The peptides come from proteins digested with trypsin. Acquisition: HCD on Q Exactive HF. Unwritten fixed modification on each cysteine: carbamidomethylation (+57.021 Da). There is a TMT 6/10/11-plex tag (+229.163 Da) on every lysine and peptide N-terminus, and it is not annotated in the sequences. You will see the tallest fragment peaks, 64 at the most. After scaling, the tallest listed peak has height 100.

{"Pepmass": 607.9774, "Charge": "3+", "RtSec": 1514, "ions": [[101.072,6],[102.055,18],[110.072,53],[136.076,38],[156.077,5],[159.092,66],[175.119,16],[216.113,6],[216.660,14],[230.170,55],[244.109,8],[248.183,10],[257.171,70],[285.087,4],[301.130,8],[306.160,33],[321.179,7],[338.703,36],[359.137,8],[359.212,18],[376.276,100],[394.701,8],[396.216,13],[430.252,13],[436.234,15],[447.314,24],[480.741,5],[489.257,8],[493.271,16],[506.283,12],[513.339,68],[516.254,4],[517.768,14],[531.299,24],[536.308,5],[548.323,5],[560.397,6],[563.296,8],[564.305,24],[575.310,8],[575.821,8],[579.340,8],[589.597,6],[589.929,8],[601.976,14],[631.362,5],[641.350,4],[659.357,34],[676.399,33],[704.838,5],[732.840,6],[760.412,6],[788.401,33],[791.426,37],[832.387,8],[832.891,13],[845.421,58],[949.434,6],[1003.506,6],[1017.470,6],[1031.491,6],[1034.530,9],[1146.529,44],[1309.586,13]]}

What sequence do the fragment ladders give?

Converting the precursor at m/z 607.9774 (3+) to neutral mass gives 1820.910 Da.

y series read C-terminus first; origin at water plus a proton (19.018):
y1 376.276: +357.258 = K(+229.16)
y2 513.339: +137.063 = H
y3 676.399: +163.060 = Y
y4 791.426: +115.027 = D
y6 1034.530: +243.104 = a gap, perhaps D + Q, or E + N, or G + W
Final y -> MH+: 787.39 = an unresolved gap

b ladder (N-terminus first), start = proton (1.007):
b1 359.212: +358.205 = E with the terminal +229.16
b2 430.252: +71.040 = A
b3 531.299: +101.047 = T
b4 659.357: +128.058 = Q
b5 788.401: +129.044 = E
b6 845.421: +57.020 = G
b8 1146.529: +301.108 = a gap, perhaps D + W
b9 1309.586: +163.057 = Y
Mass difference, last b ion to MH+ minus H2O: 494.32 = a gap, perhaps H + K(+229.16)

The complement of y 791.426 lies 186.08 from b 845.421: W

The matched sequence, EATQEGWDYHK, has a theoretical mass of 1820.910 Da.

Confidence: confident, 99%
Labelled peaks: 376.276 y1 | 513.339 y2 | 257.171 y2++ | 676.399 y3 | 338.703 y3++ | 791.426 y4 | 396.216 y4++ | 489.257 y5++ | 1034.530 y6 | 517.768 y6++ | 359.212 b1 | 430.252 b2 | 531.299 b3 | 659.357 b4 | 788.401 b5 | 845.421 b6 | 1146.529 b8 | 1309.586 b9 | 480.741 y5-NH3++ | 641.350 b4-H2O | 631.362 a4 | 601.976 prec-H2O+++ | 216.113 GW-CO internal | 244.109 GW internal | 301.130 YH internal | 359.137 GWD internal | 101.072 imm(Q) | 102.055 imm(E) | 110.072 imm(H) | 136.076 imm(Y) | 159.092 imm(W) | 230.170 whole tag